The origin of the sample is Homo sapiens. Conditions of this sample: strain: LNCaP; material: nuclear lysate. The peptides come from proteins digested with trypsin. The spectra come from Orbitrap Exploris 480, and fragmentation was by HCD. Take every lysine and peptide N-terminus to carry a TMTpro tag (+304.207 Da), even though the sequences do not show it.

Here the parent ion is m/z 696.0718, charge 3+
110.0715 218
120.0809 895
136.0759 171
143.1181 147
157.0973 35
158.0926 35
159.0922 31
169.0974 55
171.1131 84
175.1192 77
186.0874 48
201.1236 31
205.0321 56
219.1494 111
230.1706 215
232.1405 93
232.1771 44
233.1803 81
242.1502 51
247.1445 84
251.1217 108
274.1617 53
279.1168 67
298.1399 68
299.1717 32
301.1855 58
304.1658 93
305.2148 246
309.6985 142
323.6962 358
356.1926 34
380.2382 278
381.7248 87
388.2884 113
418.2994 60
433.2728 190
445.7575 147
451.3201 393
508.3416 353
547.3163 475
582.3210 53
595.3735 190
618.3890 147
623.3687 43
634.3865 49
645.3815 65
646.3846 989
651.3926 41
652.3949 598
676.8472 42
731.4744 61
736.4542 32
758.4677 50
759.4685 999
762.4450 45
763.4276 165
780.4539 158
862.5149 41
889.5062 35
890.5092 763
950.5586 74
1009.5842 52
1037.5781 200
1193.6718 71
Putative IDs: {"QNVIMFVGLQGSGK": "99%"}
Modifications: only the fixed ones | Molecular formula: C81[13C]14H158N20[15N]4O25S | Calculated mass: 2085.1902 Da | From protein: Signal recognition particle subunit SRP54 (SRP54, P61011) | Location: 101-114 | Protein's organism: Homo sapiens | Observed mass: 2085.194 Da | Order taken from the database: none
Fragment assignments: b4 at 759.4685 | b3 at 646.3846 | Imm-F at 120.0809 | b5 at 890.5092 | y4 at 652.3949 | b2 at 547.3163 | y1 at 451.3201 | y2 at 508.3416 | cleaved tag at 305.2148 | b6 at 1037.5781 | b1 at 433.2728 | y3 at 595.3735 | y5-NH3 at 763.4276 | y5 at 780.4539 | int(GL-CO) at 143.1181 | a3 at 618.3890 | int(FV-CO) at 219.1494 | int(MF-CO) at 251.1217 | int(FVG) at 304.1658 | y5-H2O²⁺ at 381.7248 | int(FV) at 247.1445 | int(GL) at 171.1131 | y7 at 950.5586 | b8 at 1193.6718 | int(MF) at 279.1168 | a4 at 731.4744 | a6 at 1009.5842 | int(LQ) at 242.1502 | y4-H2O at 634.3865 | int(QG) at 186.0874 | y5-H2O at 762.4450 | a5 at 862.5149 | int(VG) at 157.0973 | int(QG-CO) at 158.0926 | int(GLQG) at 356.1926 | int(GLQ) at 299.1717